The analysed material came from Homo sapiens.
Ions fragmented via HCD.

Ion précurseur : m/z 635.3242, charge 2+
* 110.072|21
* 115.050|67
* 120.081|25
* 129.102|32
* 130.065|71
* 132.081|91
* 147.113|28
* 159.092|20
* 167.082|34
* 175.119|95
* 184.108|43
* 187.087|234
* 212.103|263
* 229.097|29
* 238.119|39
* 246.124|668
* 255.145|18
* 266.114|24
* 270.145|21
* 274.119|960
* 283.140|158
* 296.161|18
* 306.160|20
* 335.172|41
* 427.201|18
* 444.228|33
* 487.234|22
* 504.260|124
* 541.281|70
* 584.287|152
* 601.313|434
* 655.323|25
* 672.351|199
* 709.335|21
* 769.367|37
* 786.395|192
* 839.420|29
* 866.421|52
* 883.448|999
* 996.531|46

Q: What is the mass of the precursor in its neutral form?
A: 1268.634 Da, which is the difference m/z − 1.00728 multiplied by 2.

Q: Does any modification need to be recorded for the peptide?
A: Nope.

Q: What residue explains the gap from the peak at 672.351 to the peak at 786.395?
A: The gap amounts to 114.044; the matching residue is asparagine (N) at residue mass 114.043.

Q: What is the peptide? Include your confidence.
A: SWIPNAPPTMR
How sure: 0.99

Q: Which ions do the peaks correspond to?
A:
y1 175.12
y2 306.16
y4 504.26
y5 601.31
y6 672.35
y7 786.40
y8 883.45
y9 996.53
b2 274.12
y4-NH3 487.23
y5-NH3 584.29
y6-NH3 655.32
y7-NH3 769.37
y8-NH3 866.42
a2 246.12
int. PN-CO 184.11
int. PN 212.10
int. PNA 283.14
int. PPT 296.16
int. PPTM 427.20
immonium W 159.09

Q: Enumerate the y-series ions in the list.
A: y1, y2, y4, y5, y6, y7, y8 and y9.

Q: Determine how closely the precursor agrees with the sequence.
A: The expected m/z is 635.3241, making the error +0.2 ppm.

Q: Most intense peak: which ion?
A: The m/z 883.448 peak is y8, meaning the last 8 residues (PNAPPTMR), charge 1+.